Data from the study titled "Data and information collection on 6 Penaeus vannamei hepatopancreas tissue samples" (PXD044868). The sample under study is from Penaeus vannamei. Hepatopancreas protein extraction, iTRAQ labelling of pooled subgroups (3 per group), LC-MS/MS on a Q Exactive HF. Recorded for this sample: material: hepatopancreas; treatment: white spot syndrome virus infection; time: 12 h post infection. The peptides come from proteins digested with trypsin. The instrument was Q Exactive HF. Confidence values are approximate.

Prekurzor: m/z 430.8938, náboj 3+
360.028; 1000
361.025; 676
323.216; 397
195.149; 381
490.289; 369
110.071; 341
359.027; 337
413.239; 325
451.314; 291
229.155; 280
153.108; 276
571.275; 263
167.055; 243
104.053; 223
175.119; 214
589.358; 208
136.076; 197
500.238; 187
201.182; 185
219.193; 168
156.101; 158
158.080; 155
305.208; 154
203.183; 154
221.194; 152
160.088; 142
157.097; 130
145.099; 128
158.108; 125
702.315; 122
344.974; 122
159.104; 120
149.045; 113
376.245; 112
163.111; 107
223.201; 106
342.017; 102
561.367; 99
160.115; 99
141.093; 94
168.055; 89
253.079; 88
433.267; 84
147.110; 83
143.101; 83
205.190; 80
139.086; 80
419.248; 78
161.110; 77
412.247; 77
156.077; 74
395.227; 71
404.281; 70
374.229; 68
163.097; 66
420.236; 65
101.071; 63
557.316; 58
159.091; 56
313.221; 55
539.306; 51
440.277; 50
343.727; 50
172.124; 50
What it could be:
- [iTRAQ8plex]-AGGVMAGMHR, 0.99
Modified residues: an iTRAQ 8-plex tag on the N-terminus
Molecular formula: C46[13C]7H91N18[15N]O14S2
Calculated mass: 1289.6640 Da
Explained intensity: 21%
Cleavages seen: 7 of 9
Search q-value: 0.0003
Species: Penaeus vannamei
Order taken from the database: G7-H9
Labelled peaks: 104.053 imm(M), 110.071 imm(H), 175.119 y1, 376.245 b1, 433.267 b2, 490.289 b3, 500.238 y4, 561.367 a4, 571.275 y5, 589.358 b4, 702.315 y6